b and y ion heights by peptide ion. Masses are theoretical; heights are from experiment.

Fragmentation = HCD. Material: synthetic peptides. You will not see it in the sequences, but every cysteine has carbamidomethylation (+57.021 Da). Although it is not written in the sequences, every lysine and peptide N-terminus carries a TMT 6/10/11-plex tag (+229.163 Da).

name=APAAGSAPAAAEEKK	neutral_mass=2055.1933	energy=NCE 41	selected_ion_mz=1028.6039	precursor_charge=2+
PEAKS
- 301.2073 -- 100 (b1)
- 376.2757 -- 24 (y1)
- 469.2972 -- 19 (b3)
- 540.3343 -- 19 (b4)
- 597.3558 -- 12 (b5)
- 651.3951 -- 14 (y8++)
- 684.3878 -- 27 (b6)
- 733.5336 -- 26 (y2)
- 755.4249 -- 21 (b7)
- 862.5762 -- 17 (y3)
- 878.5039 -- 16 (y14++)
- 923.5148 -- 8 (b9)
- 991.6188 -- 12 (y4)
- 1062.6559 -- 13 (y5)
- 1133.6930 -- 13 (y6)
- 1301.7830 -- 33 (y8)
//

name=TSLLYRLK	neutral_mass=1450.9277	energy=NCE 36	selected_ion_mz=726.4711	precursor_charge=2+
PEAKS
- 331.2179 -- 46 (b1)
- 376.2757 -- 100 (y1)
- 418.2499 -- 36 (b2)
- 482.2949 -- 24 (b6++)
- 489.3598 -- 51 (y2)
- 517.8498 -- 10 (y6++)
- 531.3340 -- 41 (b3)
- 538.8369 -- 11 (b7++)
- 561.3658 -- 8 (y7++)
- 644.4180 -- 47 (b4)
- 645.4609 -- 8 (y3)
- 807.4814 -- 19 (b5)
- 808.5242 -- 26 (y4)
- 921.6083 -- 36 (y5)
- 963.5825 -- 22 (b6)
- 1034.6924 -- 19 (y6)
- 1076.6665 -- 12 (b7)
- 1121.7244 -- 59 (y7)
//

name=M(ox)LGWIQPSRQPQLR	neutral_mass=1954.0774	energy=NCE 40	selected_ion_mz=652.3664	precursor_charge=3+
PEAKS
- 175.1190 -- 100 (y1)
- 288.2030 -- 13 (y2)
- 377.2056 -- 10 (b1)
- 399.2407 -- 6 (y6++)
- 416.2616 -- 3 (y3)
- 491.2831 -- 17 (y8++)
- 513.3143 -- 44 (y4)
- 547.3112 -- 24 (b3)
- 555.3123 -- 7 (y9++)
- 611.8544 -- 13 (y10++)
- 704.8940 -- 7 (y11++)
- 733.3904 -- 67 (b4)
- 789.9468 -- 33 (y13++)
- 834.4481 -- 4 (b12++)
- 846.4745 -- 9 (b5)
- 974.5331 -- 4 (b6)
- 981.5588 -- 11 (y8)
- 1222.7015 -- 4 (y10)
//

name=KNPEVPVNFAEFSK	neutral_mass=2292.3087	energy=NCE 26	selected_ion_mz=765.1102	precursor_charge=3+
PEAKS
- 294.2177 -- 1 (b1++)
- 351.2392 -- 7 (b2++)
- 376.2757 -- 9 (y1)
- 399.7655 -- 1 (b3++)
- 463.3078 -- 21 (y2)
- 464.2868 -- 45 (b4++)
- 513.8210 -- 100 (b5++)
- 536.2872 -- 1 (y7++)
- 562.3474 -- 13 (b6++)
- 587.4281 -- 2 (b1)
- 610.3762 -- 29 (y3)
- 611.8817 -- 28 (b7++)
- 634.3478 -- 27 (y9++)
- 668.9031 -- 38 (b8++)
- 683.8820 -- 3 (y10++)
- 701.4710 -- 4 (b2)
- 739.4188 -- 29 (y4)
- 742.4373 -- 34 (b9++)
- 777.9559 -- 26 (b10++)
- 796.9297 -- 1 (y12++)
- 810.4559 -- 31 (y5)
- 842.4772 -- 30 (b11++)
- 916.0114 -- 8 (b12++)
- 927.5664 -- 9 (b4)
- 957.5243 -- 13 (y6)
- 959.5273 -- 4 (b13++)
- 1026.6348 -- 33 (b5)
- 1071.5673 -- 17 (y7)
- 1170.6356 -- 4 (y8)
- 1222.7560 -- 4 (b7)
- 1267.6884 -- 35 (y9)
- 1336.7990 -- 2 (b8)
- 1366.7568 -- 3 (y10)
- 1592.8522 -- 1 (y12)
//

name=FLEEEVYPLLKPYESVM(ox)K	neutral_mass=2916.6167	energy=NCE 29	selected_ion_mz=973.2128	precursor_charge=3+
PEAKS
- 376.2757 -- 11 (y1)
- 377.2386 -- 18 (b1)
- 490.3227 -- 13 (b2)
- 523.3112 -- 5 (y2)
- 549.7888 -- 1 (y7++)
- 619.3653 -- 15 (b3)
- 622.3796 -- 2 (y3)
- 709.4116 -- 7 (y4)
- 728.4177 -- 10 (y8++)
- 748.4079 -- 12 (b4)
- 784.9598 -- 5 (y9++)
- 838.4542 -- 4 (y5)
- 877.4504 -- 26 (b5)
- 890.0281 -- 21 (y11++)
- 910.5341 -- 100 (b11++)
- 971.5598 -- 11 (y12++)
- 976.5189 -- 36 (b6)
- 1001.5175 -- 2 (y6)
- 1021.0941 -- 5 (y13++)
- 1040.5922 -- 4 (b13++)
- 1085.6154 -- 4 (y14++)
- 1098.5703 -- 43 (y7)
- 1105.1135 -- 9 (b14++)
- 1139.5822 -- 41 (b7)
- 1148.6295 -- 5 (b15++)
- 1150.1366 -- 5 (y15++)
- 1198.1637 -- 5 (b16++)
- 1214.6580 -- 5 (y16++)
- 1236.6350 -- 2 (b8)
- 1271.2000 -- 5 (y17++)
- 1271.6814 -- 8 (b17++)
- 1455.8281 -- 4 (y8)
- 1462.8031 -- 7 (b10)
- 1568.9122 -- 1 (y9)
- 1779.0491 -- 2 (y11)
- 1820.0610 -- 2 (b11)
//

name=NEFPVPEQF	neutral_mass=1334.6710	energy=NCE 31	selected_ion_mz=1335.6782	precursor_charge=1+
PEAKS
- 294.1448 -- 6 (y2)
- 344.2131 -- 12 (b1)
- 473.2557 -- 58 (b2)
- 520.2402 -- 30 (y4)
- 620.3242 -- 94 (b3)
- 716.3614 -- 9 (y6)
- 717.3769 -- 63 (b4)
- 816.4453 -- 100 (b5)
- 863.4298 -- 3 (y7)
- 1042.5406 -- 12 (b7)
- 1170.5992 -- 9 (b8)
//

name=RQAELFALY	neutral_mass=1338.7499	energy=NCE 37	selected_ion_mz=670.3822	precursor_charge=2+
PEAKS
- 182.0812 -- 13 (y1)
- 295.1652 -- 12 (y2)
- 357.7084 -- 34 (b4++)
- 386.2713 -- 3 (b1)
- 414.2505 -- 32 (b5++)
- 487.7847 -- 99 (b6++)
- 523.3032 -- 100 (b7++)
- 579.8453 -- 19 (b8++)
- 585.3670 -- 2 (b3)
- 714.4096 -- 23 (b4)
- 827.4937 -- 27 (b5)
- 974.5621 -- 32 (b6)
- 1045.5992 -- 47 (b7)
- 1158.6832 -- 6 (b8)
//

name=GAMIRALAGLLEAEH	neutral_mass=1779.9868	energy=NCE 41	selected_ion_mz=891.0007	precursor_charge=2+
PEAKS
- 156.0768 -- 100 (y1)
- 285.1194 -- 7 (y2)
- 287.1917 -- 4 (b1)
- 356.1565 -- 9 (y3)
- 358.2288 -- 7 (b2)
- 471.7914 -- 2 (b7++)
- 485.1991 -- 4 (y4)
- 489.2693 -- 11 (b3)
- 535.8207 -- 8 (b9++)
- 592.3628 -- 12 (b10++)
- 598.2831 -- 2 (y5)
- 602.3533 -- 6 (b4)
- 648.9048 -- 16 (b11++)
- 713.4261 -- 35 (b12++)
- 748.9446 -- 7 (b13++)
- 758.4545 -- 4 (b5)
- 813.4659 -- 9 (b14++)
- 839.4258 -- 2 (y8)
- 942.5756 -- 1 (b7)
- 1070.6342 -- 5 (b9)
- 1183.7183 -- 5 (b10)
- 1296.8024 -- 3 (b11)
- 1425.8450 -- 7 (b12)
- 1496.8821 -- 2 (b13)
- 1625.9247 -- 4 (b14)
//

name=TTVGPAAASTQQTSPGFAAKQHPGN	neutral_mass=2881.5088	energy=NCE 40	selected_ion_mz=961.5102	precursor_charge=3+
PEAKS
- 190.0822 -- 8 (y2)
- 287.1350 -- 39 (y3)
- 331.2179 -- 22 (b1)
- 424.1939 -- 10 (y4)
- 432.2656 -- 43 (b2)
- 531.3340 -- 55 (b3)
- 588.3555 -- 100 (b4)
- 676.8672 -- 10 (y11++)
- 685.4082 -- 5 (b5)
- 756.4453 -- 83 (b6)
- 827.4824 -- 88 (b7)
- 898.5195 -- 71 (b8)
- 909.5104 -- 6 (y6)
- 980.5475 -- 8 (y7)
- 985.5516 -- 36 (b9)
- 1051.5846 -- 10 (y8)
- 1086.5992 -- 19 (b10)
- 1214.6578 -- 15 (b11)
- 1255.6744 -- 9 (y10)
- 1342.7164 -- 5 (b12)
- 1352.7273 -- 24 (y11)
- 1439.7593 -- 6 (y12)
//

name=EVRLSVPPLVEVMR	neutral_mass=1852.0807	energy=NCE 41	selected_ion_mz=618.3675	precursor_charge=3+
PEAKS
- 175.1190 -- 100 (y1)
- 203.1176 -- 5 (y3++)
- 306.1594 -- 7 (y2)
- 307.6948 -- 38 (b3++)
- 359.2128 -- 25 (b1)
- 364.2368 -- 5 (b4++)
- 405.2278 -- 39 (y3)
- 407.7528 -- 46 (b5++)
- 422.2415 -- 19 (y7++)
- 457.2870 -- 44 (b6++)
- 458.2812 -- 17 (b2)
- 470.7679 -- 51 (y8++)
- 505.8134 -- 49 (b7++)
- 534.2704 -- 19 (y4)
- 554.3398 -- 39 (b8++)
- 610.8818 -- 84 (b9++)
- 633.3389 -- 40 (y5)
- 660.4161 -- 57 (b10++)
- 724.9374 -- 72 (b11++)
- 727.4664 -- 6 (b4)
- 746.4229 -- 25 (y6)
- 747.9449 -- 34 (y13++)
- 774.4716 -- 8 (b12++)
- 814.4984 -- 12 (b5)
- 843.4757 -- 89 (y7)
- 913.5668 -- 14 (b6)
- 940.5284 -- 90 (y8)
- 1126.6289 -- 9 (y10)
//

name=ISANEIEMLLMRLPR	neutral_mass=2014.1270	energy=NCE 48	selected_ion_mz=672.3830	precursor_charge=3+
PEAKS
- 175.1190 -- 44 (y1)
- 271.1821 -- 4 (y4++)
- 272.1717 -- 36 (y2)
- 336.7023 -- 2 (y5++)
- 343.2543 -- 100 (b1)
- 385.2558 -- 20 (y3)
- 393.2444 -- 5 (y6++)
- 430.2863 -- 39 (b2)
- 449.7864 -- 2 (y7++)
- 501.3234 -- 41 (b3)
- 515.3066 -- 12 (y8++)
- 541.3569 -- 2 (y4)
- 579.8279 -- 2 (y9++)
- 615.3663 -- 65 (b4)
- 636.3699 -- 3 (y10++)
- 744.4089 -- 80 (b5)
- 757.9127 -- 1 (y12++)
- 785.4814 -- 3 (y6)
- 836.9473 -- 3 (y14++)
- 857.4930 -- 12 (b6)
- 898.5655 -- 4 (y7)
- 986.5356 -- 14 (b7)
- 1158.6486 -- 2 (y9)
//

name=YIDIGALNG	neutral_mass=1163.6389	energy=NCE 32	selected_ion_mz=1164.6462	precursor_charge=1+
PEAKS
- 393.2336 -- 26 (b1)
- 506.3176 -- 16 (b2)
- 621.3445 -- 100 (b3)
- 734.4286 -- 26 (b4)
- 791.4501 -- 36 (b5)
- 862.4872 -- 43 (b6)
- 975.5712 -- 18 (b7)
- 1089.6141 -- 12 (b8)
//

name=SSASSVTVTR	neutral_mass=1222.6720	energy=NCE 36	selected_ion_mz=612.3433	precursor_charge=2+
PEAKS
- 175.1190 -- 96 (y1)
- 276.1666 -- 11 (y2)
- 317.2022 -- 24 (b1)
- 375.2350 -- 9 (y3)
- 404.2343 -- 14 (b2)
- 475.2714 -- 17 (b3)
- 476.2827 -- 8 (y4)
- 562.3034 -- 18 (b4)
- 575.3511 -- 6 (y5)
- 649.3354 -- 70 (b5)
- 662.3832 -- 11 (y6)
- 748.4039 -- 66 (b6)
- 749.4152 -- 27 (y7)
- 820.4523 -- 26 (y8)
- 849.4515 -- 100 (b7)
- 907.4843 -- 59 (y9)
- 948.5200 -- 30 (b8)
- 1049.5676 -- 41 (b9)
//

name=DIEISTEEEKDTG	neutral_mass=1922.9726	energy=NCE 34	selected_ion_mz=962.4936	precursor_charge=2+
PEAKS
- 345.1971 -- 100 (b1)
- 458.2812 -- 32 (b2)
- 587.3238 -- 93 (b3)
- 649.3718 -- 24 (y4)
- 700.4079 -- 31 (b4)
- 778.4144 -- 15 (y5)
- 787.4399 -- 14 (b5)
- 816.9402 -- 11 (b10++)
- 874.4537 -- 50 (b11++)
- 888.4876 -- 5 (b6)
- 907.4570 -- 12 (y6)
- 924.9776 -- 6 (b12++)
- 1017.5302 -- 9 (b7)
- 1036.4996 -- 7 (y7)
- 1137.5472 -- 10 (y8)
- 1146.5728 -- 8 (b8)
- 1224.5793 -- 23 (y9)
- 1275.6154 -- 7 (b9)
- 1337.6633 -- 12 (y10)
- 1466.7059 -- 8 (y11)
- 1579.7900 -- 6 (y12)
//